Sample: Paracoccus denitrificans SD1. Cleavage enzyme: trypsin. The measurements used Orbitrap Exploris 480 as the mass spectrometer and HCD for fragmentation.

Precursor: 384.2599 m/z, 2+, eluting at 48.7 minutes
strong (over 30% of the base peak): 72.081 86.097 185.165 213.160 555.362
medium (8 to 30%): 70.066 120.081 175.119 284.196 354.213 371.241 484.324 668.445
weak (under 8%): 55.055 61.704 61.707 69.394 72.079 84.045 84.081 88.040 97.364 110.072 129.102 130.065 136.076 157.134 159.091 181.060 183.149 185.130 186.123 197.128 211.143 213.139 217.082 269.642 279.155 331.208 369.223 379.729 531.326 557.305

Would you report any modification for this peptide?
No reportable modification.

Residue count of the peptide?
Peptide length = 7 residues.

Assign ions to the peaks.
- 70.07: imm(P)
- 72.08: imm(V)
- 86.10: imm(L/I)
- 157.13: int. LA-CO
- 175.12: y1
- 183.15: int. LP-CO
- 185.13: int. LA
- 185.17: a2
- 197.13: int. PV
- 211.14: int. LP
- 213.16: b2
- 284.20: b3
- 354.21: y3-NH3
- 371.24: y3
- 484.32: y4
- 555.36: y5
- 668.45: y6

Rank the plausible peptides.
VLALPVR
How sure: 0.99